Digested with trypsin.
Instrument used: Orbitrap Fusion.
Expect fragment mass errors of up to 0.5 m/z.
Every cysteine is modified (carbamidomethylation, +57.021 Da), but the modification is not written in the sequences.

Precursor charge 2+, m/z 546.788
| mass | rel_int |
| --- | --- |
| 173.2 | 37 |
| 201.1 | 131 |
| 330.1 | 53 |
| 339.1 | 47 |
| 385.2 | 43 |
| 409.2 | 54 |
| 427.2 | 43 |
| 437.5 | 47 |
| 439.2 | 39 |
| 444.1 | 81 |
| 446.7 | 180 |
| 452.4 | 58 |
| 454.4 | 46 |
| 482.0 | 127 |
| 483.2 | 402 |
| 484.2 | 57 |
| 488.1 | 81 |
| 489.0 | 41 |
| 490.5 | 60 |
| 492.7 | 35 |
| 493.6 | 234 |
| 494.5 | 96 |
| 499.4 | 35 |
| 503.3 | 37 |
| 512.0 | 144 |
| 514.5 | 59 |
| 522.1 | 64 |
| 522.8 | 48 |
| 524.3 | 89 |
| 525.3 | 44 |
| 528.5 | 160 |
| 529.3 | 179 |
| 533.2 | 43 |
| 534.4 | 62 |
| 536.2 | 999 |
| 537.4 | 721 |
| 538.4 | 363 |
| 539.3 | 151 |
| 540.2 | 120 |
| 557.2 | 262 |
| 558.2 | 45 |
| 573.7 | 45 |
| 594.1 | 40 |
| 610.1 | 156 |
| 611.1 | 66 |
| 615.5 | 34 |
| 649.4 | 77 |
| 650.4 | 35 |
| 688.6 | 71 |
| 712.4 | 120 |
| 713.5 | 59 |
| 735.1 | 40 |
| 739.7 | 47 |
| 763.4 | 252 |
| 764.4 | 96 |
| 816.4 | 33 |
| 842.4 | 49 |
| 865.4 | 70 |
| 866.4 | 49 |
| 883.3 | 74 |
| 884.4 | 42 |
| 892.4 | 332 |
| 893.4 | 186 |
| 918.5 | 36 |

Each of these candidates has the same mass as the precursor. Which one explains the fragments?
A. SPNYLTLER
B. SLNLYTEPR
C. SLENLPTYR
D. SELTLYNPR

C
Matched b and y ions per candidate: 3 for A, 5 for B, 12 for C and 5 for D.

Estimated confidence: 0.99
Annotation:
439.2,y3
536.2,y4
649.4,y5
763.4,y6
892.4,y7
446.7,y7^2+
503.3,y8^2+
201.1,b2
330.1,b3
444.1,b4
557.2,b5
918.5,b8
427.2,b4-NH3
173.2,a2
558.2,b5 13C
650.4,y5 13C
764.4,y6 13C
893.4,y7 13C